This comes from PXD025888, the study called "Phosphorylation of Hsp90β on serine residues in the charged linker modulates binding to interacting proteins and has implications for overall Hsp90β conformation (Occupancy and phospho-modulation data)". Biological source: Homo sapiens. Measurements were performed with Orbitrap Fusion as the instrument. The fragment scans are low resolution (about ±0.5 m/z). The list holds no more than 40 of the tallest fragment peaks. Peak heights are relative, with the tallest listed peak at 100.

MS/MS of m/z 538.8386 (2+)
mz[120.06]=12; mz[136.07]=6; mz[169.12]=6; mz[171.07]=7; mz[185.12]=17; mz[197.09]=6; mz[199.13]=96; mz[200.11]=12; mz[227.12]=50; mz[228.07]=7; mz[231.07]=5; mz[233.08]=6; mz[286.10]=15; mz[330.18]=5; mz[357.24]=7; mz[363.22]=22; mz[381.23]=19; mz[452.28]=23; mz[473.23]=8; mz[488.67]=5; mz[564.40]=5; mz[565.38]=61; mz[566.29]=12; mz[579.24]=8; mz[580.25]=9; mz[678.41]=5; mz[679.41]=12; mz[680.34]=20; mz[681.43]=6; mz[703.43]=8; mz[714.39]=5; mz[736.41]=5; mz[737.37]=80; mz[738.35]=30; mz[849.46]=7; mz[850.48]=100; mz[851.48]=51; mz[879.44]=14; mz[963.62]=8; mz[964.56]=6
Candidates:
- LLLGDLAPVR(+10) (almost certain)
Formula: C43[13C]6H87N9[15N]4O13
Calculated mass: 1075.6629 Da
Error: -0.2 ppm
Explained intensity: 80%
Bond coverage: 8 of 9
Precursor neutral mass: 1075.663 Da
Ion assignments:
y1	185.12
a2	199.13
b2	227.12
y3-H2O	363.22
y3	381.23
y4	452.28
y9-H2O++	473.23
y5	565.38
y5 iso1	566.29
b7-H2O	678.41
b7-NH3	679.41
y6	680.34
y6 iso1	681.43
y7	737.37
y7 iso1	738.35
y8	850.48
y8 iso1	851.48
y9	963.62
y9 iso1	964.56